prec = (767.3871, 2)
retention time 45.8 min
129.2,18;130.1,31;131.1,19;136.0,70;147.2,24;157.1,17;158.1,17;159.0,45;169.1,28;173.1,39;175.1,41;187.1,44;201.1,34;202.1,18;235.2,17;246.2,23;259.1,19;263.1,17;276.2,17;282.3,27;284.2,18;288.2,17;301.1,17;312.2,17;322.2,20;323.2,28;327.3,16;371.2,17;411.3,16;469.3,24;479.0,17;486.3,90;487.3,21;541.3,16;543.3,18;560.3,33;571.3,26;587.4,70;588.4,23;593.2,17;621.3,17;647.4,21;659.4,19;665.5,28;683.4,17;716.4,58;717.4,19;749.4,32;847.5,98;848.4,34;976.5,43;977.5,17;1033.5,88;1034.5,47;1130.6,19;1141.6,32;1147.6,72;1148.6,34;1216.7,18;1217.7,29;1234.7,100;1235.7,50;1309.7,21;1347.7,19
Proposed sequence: VSLSNGEMETPLTR - near certain, 99%
PTMs: none | Chemical formula: C63H108N18O24S | Calculated mass: 1532.7505 Da | Precursor mass error: +6.0 ppm | Bonds covered: 11 of 13 | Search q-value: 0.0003 | Order not fixed by the main ion series: V1-S2, P11-L12
Peak annotations: 157.1 [y1-H2O], 159.0 [a2], 169.1 [b2-H2O], 175.1 [y1], 187.1 [b2], 259.1 [y2-NH3], 276.2 [y2], 282.3 [b3-H2O], 371.2 [y3-H2O], 469.3 [y4-NH3], 486.3 [y4], 487.3 [y4 isotope], 541.3 [b6-NH3], 587.4 [y5], 588.4 [y5 isotope], 659.4 [a7], 716.4 [y6], 717.4 [y6 isotope], 847.5 [y7], 848.4 [y7 isotope], 976.5 [y8], 977.5 [y8 isotope], 1033.5 [y9], 1034.5 [y9 isotope], 1130.6 [y10-NH3], 1147.6 [y10], 1148.6 [y10 isotope], 1216.7 [y11-H2O], 1217.7 [y11-NH3], 1234.7 [y11], 1235.7 [y11 isotope], 1347.7 [y12]

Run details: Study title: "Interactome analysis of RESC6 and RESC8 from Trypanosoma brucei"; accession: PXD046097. The sample analysed here came from Trypanosoma brucei. Conditions of this sample: strain: procyclic form 29-13; material: mitochondrial extract; extract: streptavidin pulldown of biotinylated proteins; genotype: RESC8-TurboID, RESC14 RNAi. Enzymatic digestion was performed using trypsin. Run on Orbitrap Fusion Lumos, fragmented with HCD. Fragments were measured at unit resolution, so match them within 0.5 m/z.